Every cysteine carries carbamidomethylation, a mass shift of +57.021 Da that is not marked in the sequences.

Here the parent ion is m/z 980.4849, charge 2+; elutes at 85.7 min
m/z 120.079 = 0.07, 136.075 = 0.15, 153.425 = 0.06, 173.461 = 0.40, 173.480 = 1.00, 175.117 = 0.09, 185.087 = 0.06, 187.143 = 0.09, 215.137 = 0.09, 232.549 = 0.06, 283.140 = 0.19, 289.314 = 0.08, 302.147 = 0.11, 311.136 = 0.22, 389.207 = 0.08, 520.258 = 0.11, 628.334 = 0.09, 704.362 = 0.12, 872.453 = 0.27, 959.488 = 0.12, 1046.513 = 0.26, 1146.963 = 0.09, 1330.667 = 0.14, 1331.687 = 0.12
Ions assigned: 389.207 = y4; 520.258 = y5 +M; 704.362 = y7 +AI; 872.453 = y9 +PA; 959.488 = y10 +S; 1046.513 = y11 +S; 1330.667 = y14 +GNL; 311.136 = b2 +YF; 628.334 = y13-18(2+); 283.140 = a2; 302.147 = internal-IMG; 120.079 = immonium F; 136.075 = immonium Y
Possible sequences:
  YFATFGNLSSPAAIMGNAK, probability 90%
Mods: none
Monoisotopic mass: 1958.9560 Da
Mass error: -0.4 ppm
Intensity explained: 47%
Cleavages seen: 8 of 18
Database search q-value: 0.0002
Source protein: Hemoglobin subunit beta-like protein (ROHU_017594, A0A498MT06)
Residues: 42-60
Protein's organism: Labeo rohita
Precursor neutral mass: 1958.955 Da

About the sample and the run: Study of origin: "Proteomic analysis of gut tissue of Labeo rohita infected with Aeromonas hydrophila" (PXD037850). Taxonomy: Labeo rohita. Digestion: trypsin. These are HCD spectra acquired on Orbitrap Fusion.